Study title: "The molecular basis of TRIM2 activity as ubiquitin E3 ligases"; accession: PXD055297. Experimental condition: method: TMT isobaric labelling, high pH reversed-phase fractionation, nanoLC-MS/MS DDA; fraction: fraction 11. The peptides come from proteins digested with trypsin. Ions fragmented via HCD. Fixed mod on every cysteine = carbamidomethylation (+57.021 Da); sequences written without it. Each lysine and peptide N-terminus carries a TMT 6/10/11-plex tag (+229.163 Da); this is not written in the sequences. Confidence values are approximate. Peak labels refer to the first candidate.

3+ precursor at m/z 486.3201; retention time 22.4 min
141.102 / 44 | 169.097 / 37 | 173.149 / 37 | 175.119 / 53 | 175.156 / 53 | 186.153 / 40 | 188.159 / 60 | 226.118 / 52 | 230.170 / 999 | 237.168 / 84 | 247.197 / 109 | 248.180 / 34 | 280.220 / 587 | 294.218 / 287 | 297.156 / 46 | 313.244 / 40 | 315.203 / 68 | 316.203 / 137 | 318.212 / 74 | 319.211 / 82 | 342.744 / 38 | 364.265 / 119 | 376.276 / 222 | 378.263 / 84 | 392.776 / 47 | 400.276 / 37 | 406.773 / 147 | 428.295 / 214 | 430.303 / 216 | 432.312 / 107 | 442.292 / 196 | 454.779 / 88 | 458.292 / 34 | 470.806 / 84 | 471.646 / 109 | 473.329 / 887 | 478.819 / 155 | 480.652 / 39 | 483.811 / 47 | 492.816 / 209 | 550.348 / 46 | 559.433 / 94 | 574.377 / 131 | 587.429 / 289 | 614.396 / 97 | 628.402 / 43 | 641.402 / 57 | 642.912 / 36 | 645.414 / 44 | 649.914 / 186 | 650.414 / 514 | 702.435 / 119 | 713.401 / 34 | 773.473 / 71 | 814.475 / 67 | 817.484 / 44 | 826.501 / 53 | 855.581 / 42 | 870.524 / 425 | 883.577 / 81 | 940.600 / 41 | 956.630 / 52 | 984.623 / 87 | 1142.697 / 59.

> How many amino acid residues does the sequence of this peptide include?
8 residues.

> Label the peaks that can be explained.
230.170 = intact tag | 473.329 = y(2) | 870.524 = y(7) | 587.429 = b(1) | 294.218 = b(1)^2+ | 376.276 = y(1) | 492.816 = b(6)^2+ | 442.292 = b(5)^2+ | 406.773 = b(4)^2+ | 574.377 = y(3) | 702.435 = y(5) | 559.433 = a(1) | 984.623 = b(6) | 237.168 = y(2)^2+ | 378.263 = b(3)^2+ | 883.577 = b(5) | 773.473 = y(6) | 956.630 = a(6) | 226.118 = internal PAG | 483.811 = b(6)-18^2+ | 297.156 = internal PAGA | 645.414 = y(4) | 141.102 = internal PA-28 | 855.581 = a(5) | 342.744 = b(2)^2+ | 169.097 = internal PA

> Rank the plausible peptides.
KPAGATPK
Confidence: 0.99
Competing matches: none close

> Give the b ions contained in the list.
b1, b2, b3, b4, b5 and b6.

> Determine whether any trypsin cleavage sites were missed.
Zero missed sites.

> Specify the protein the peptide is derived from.
Histone H1.5 (H1-5, P16401, Homo sapiens), residues 133 to 140 (shared; other genes: 2).

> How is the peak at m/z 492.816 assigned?
m/z 492.816 is b(6)^2+: the first 6 residues (KPAGAT), charge 2+.